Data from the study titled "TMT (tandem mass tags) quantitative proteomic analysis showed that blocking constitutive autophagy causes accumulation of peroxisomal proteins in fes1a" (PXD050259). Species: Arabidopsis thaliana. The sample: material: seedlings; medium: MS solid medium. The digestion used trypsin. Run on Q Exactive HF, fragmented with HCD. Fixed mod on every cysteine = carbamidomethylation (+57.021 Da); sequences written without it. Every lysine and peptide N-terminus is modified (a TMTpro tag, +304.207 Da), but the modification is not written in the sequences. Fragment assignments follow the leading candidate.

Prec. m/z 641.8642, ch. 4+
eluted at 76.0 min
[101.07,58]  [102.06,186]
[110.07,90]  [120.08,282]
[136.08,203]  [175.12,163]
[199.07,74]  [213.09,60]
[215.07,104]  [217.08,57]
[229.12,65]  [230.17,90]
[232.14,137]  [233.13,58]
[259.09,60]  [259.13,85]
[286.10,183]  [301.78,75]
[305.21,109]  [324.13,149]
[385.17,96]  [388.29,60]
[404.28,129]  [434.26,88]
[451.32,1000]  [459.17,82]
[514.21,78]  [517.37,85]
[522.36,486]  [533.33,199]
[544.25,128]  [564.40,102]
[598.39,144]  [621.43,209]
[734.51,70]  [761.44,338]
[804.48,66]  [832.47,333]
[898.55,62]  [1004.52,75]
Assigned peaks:
y1 +K 451.32
y2 +A 522.36
y3 +V 621.43
y4 +I 734.51
b1 +E 434.26
b2 +V 533.33
b4 +LD 761.44
b5 +A 832.47
a5 804.48
int(SE-H2O) 199.07
int(SE) 217.08
int(LD) 229.12
int(EE) 259.09
int(PASE) 385.17
int(PASEE) 514.21
immonium E 102.06
cleaved tag 305.21
Candidate: EVLDAPASEEISDAVIVAK
P(correct): 0.90
Mods: only the fixed ones
Molecular formula: C101[13C]14H192N22[15N]4O38
Theoretical neutral mass: 2563.4242 Da
Error: +1.4 ppm
Intensity explained: 57%
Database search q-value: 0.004
Observed mass: 2563.428 Da
Residues whose order the peaks leave open: L3-D4, P6-V15